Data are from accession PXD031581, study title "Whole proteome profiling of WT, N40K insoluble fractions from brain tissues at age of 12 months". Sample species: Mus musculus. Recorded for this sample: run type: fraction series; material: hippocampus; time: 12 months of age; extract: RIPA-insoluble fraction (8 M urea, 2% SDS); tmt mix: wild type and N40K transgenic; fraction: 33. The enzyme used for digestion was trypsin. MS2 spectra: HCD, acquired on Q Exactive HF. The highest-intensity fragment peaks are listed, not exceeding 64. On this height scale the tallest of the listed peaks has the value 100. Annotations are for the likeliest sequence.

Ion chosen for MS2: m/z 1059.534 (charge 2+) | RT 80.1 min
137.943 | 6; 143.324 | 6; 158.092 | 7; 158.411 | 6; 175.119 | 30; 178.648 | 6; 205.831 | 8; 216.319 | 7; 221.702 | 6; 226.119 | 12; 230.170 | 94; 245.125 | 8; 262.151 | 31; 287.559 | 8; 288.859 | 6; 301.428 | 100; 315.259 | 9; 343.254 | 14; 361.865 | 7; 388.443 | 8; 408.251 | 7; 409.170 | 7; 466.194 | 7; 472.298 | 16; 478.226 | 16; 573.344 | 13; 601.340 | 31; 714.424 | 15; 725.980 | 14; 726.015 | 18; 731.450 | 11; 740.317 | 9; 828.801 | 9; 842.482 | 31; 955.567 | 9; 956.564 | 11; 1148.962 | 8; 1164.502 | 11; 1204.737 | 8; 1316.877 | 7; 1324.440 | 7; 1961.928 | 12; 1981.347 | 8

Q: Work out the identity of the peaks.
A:
158.092 y(1)-NH3
175.119 y(1)
230.170 whole tag
245.125 y(2)-NH3
262.151 y(2)
315.259 a(1)
343.254 b(1)
472.298 b(2)
478.226 y(4)
573.344 a(3)
601.340 b(3)
714.424 b(4)
842.482 b(5)
955.567 b(6)

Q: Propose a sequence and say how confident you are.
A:
#1 (tmt)-LEELQLPQEAMESESR: confident, 99%